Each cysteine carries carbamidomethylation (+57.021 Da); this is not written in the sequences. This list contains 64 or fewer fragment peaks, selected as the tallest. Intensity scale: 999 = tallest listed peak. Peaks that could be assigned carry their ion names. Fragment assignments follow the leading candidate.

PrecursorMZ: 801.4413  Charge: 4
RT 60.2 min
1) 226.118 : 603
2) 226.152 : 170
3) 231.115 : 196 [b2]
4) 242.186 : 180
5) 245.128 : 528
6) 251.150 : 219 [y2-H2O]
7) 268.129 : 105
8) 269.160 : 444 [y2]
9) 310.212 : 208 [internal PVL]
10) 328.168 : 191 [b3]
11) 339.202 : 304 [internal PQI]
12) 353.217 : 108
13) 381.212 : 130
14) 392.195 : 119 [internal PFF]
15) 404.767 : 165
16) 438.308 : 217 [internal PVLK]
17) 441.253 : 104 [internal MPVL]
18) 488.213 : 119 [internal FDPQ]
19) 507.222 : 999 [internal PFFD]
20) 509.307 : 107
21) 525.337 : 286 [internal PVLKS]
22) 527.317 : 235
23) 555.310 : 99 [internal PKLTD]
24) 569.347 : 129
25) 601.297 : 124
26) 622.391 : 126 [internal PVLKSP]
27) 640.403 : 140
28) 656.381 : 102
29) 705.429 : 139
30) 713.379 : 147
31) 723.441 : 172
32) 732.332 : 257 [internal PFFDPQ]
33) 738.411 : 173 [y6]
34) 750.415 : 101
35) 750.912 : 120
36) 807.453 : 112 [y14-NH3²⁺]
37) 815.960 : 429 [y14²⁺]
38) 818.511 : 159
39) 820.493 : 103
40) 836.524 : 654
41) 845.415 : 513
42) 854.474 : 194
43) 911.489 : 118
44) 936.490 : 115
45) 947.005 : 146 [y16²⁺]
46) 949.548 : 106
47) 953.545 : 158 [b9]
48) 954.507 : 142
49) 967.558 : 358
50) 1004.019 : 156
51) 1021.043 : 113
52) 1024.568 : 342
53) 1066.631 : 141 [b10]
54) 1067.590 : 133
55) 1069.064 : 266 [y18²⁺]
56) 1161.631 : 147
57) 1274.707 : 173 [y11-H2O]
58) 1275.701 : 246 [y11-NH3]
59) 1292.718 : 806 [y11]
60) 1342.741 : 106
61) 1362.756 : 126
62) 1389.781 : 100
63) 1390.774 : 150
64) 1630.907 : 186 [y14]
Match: VMPVLKSPTIPFFDPQIPKLTDLENLHL, 90%
PTMs: none; Theoretical neutral mass: 3201.7512 Da; Error: -4.7 ppm; Explained intensity: 48%; Protein: Beta-casein (CSN2, P05814); Position in protein: 114-141; Species: Homo sapiens; Order not shown by the fragments: V1-M2, V4-T9, P11-F12, F13-D14, P15-I17, P18-D22, L23-L26, H27-L28

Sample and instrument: This sample is of Homo sapiens origin. Conditions of this sample: material: breast milk. Fragmentation by HCD.